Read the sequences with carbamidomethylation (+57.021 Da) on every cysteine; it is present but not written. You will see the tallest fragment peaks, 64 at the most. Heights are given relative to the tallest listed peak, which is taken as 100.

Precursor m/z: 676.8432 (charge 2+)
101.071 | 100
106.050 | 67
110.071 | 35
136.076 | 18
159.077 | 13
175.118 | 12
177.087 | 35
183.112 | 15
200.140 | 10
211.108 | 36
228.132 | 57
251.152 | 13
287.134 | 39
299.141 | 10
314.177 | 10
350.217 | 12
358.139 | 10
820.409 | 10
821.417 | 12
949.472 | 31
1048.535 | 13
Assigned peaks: 106.050 [y1]; 177.087 [y2]; 228.132 [b2]; 949.472 [b8]; 1048.535 [b9]; 159.077 [y2-H2O]; 287.134 [y3-H2O]; 211.108 [b2-NH3]; 200.140 [a2]; 314.177 [a3]; 251.152 [int(LH)]; 350.217 [int(VLH)]; 101.071 [immonium Q]; 110.071 [immonium H]
Candidate sequences:
#1 LNNEVLHEVQAS (high, 90%)
Calculated monoisotopic mass: 1351.6732 Da; Mass error: -1.0 ppm; Intensity explained: 84%; Bonds covered: 5 of 11; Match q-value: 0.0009; Species: Escherichia coli; Measured neutral mass: 1351.672 Da

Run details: The sample was sourced from Escherichia coli. Sample conditions: run type: fraction series; material: cells; pool: peptides of all growth temperatures (37°C and 42°C); extract: high pH reversed-phase peptide fraction. Proteolysis: trypsin. Tandem mass spectra were obtained on Q Exactive.